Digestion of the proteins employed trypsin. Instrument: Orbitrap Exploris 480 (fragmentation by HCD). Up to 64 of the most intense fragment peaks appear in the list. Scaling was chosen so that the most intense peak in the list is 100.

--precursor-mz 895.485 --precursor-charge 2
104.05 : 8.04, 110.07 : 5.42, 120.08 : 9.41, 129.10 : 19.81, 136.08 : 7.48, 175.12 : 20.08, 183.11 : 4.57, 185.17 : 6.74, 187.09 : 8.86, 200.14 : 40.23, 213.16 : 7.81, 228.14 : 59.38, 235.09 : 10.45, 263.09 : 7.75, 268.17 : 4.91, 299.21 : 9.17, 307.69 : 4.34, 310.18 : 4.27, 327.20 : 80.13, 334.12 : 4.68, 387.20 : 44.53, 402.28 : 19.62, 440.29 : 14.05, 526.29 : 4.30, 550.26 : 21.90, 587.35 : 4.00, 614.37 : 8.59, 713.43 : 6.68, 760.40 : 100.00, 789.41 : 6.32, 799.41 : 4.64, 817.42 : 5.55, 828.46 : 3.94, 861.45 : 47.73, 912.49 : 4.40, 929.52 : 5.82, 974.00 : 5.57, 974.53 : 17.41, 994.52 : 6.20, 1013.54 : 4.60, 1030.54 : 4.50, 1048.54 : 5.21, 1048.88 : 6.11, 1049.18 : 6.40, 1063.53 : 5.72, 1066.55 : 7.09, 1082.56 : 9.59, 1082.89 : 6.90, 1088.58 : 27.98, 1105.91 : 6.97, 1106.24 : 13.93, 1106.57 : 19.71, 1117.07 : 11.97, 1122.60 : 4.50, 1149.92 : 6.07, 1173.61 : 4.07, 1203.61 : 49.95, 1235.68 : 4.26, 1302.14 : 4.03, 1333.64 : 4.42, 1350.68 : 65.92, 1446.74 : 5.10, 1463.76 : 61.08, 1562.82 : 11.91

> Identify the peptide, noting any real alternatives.
  NLVLFDNLTPIYPDR (secure)

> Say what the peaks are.
m/z 760.40: y6
m/z 327.20: b3
m/z 1350.68: y11
m/z 1463.76: y12
m/z 228.14: b2
m/z 1203.61: y10
m/z 861.45: y7
m/z 387.20: y3
m/z 200.14: a2
m/z 1088.58: y9
m/z 550.26: y4
m/z 175.12: y1
m/z 974.53: y8
m/z 440.29: b4
m/z 1562.82: y13
m/z 120.08: F immonium
m/z 299.21: a3
m/z 213.16: internal LV
m/z 136.08: Y immonium
m/z 185.17: internal LV-CO
m/z 929.52: b8
m/z 1446.74: y12-NH3
m/z 799.41: b7-NH3
m/z 1013.54: b9-NH3
m/z 1333.64: y11-NH3
m/z 912.49: b8-NH3
m/z 310.18: b3-NH3

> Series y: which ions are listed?
y1, y3, y4, y6, y7, y8, y9, y10, y11, y12 and y13.

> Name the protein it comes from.
Transcription termination factor Rho (rho, Q72BR3, Nitratidesulfovibrio vulgaris), residues 129 to 143.